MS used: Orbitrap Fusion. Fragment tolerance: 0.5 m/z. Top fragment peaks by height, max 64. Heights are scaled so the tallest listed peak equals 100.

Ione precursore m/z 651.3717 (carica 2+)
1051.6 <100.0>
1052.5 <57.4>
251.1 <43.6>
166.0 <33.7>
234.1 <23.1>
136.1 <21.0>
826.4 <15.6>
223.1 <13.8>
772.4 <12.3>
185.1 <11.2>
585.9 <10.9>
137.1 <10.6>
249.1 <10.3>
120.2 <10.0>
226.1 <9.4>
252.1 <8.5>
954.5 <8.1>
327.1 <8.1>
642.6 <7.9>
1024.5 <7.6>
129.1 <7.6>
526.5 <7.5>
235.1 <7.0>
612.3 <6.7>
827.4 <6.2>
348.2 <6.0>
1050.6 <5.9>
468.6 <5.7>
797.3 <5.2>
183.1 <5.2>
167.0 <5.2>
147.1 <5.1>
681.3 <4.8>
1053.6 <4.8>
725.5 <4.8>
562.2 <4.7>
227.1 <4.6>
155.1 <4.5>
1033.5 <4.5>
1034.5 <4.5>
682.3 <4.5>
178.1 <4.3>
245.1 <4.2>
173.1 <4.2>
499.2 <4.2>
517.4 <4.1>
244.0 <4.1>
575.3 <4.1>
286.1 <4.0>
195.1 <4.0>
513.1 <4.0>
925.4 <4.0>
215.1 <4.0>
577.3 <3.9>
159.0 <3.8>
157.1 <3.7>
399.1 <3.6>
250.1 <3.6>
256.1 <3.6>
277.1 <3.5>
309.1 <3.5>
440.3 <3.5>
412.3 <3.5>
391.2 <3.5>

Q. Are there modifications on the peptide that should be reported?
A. Yes: a heavy SILAC label on R11.

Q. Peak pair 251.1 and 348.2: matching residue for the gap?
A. Gap: 97.1 | Match: proline (P) | Residue mass: 97.1

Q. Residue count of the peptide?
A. 11 residues.

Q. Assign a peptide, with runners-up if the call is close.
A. IHPQTIIAGWR(+10.01)
Probability: 0.99

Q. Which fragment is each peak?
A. y9 (1051.6), y9 isotope (1052.5), b2 (251.1), b2-NH3 (234.1), y7 (826.4), a2 (223.1), y1 (185.1), y10-H2O++ (585.9), y8 (954.5), y5 (612.3), y7 isotope (827.4), b3 (348.2), y6 (725.5), y9-H2O (1033.5), y9-NH3 (1034.5), y4 (499.2), b5 (577.3), Imm-W (159.0)

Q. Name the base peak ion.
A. Peak m/z 1051.6 -> y9: the last 9 residues (PQTIIAGWR), charge 1+.

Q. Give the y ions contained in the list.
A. y1, y4, y5, y6, y7, y8 and y9.

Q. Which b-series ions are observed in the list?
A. b2, b3 and b5.